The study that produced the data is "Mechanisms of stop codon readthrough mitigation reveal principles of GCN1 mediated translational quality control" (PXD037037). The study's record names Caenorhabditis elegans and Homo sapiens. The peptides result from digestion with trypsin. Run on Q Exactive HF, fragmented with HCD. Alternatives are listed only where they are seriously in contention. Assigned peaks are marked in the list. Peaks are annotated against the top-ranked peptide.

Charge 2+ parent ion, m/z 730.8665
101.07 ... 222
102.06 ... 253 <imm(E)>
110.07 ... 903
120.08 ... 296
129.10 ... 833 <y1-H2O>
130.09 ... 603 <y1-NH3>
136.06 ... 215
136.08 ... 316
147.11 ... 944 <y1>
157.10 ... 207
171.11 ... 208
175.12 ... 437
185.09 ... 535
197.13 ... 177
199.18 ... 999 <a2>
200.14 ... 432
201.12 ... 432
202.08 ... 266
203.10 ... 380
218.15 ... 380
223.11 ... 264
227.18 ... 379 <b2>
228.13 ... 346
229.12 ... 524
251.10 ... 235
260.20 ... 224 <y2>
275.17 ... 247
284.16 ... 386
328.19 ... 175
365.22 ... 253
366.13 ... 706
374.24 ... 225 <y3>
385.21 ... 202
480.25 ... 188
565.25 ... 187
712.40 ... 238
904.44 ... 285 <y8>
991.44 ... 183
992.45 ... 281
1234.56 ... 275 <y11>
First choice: IINSEN(+0.98)DSNVNLK
Est. probability: 45%
Not ruled out: IINSENDSN(+0.98)VNLK - 30%
Positional isomers that this scan does not fully resolve.
Measured neutral mass: 1459.718 Da